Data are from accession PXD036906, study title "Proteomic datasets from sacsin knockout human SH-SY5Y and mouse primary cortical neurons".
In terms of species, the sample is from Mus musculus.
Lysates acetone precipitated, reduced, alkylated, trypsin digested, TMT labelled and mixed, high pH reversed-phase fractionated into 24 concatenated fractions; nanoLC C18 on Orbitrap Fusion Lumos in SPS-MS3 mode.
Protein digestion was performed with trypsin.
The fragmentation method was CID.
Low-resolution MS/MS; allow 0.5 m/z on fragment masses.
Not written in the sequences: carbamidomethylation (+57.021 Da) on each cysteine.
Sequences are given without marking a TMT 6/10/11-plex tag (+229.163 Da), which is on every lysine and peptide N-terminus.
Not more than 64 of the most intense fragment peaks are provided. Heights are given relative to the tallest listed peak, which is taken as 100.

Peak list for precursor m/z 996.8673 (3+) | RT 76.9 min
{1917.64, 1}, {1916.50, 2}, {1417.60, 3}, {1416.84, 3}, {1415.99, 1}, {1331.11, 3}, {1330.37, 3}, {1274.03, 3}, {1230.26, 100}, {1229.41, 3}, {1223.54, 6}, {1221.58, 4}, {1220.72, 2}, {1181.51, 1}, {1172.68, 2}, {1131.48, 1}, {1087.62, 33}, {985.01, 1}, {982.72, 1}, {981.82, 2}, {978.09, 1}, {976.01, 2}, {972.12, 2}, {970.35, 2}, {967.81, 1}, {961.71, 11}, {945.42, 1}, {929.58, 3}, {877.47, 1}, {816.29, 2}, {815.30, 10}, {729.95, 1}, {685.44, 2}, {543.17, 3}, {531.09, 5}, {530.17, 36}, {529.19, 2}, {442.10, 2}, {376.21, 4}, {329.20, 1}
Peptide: VLTPTQVMNRPSSISW[+31.9898]DGLDPGK [tentative, 40%]; alternatively something else [tentative, 60%]
Identified fragments: 376.21 y1; 530.17 y3; 815.30 y6; 1223.54 y20 2+; 1274.03 y21 2+; 1331.11 y22 2+; 543.17 b3; 685.44 b10 2+; 1087.62 b17 2+; 1230.26 b20 2+; 1417.60 y11-H2O; 531.09 y3 isotope; 816.29 y6 isotope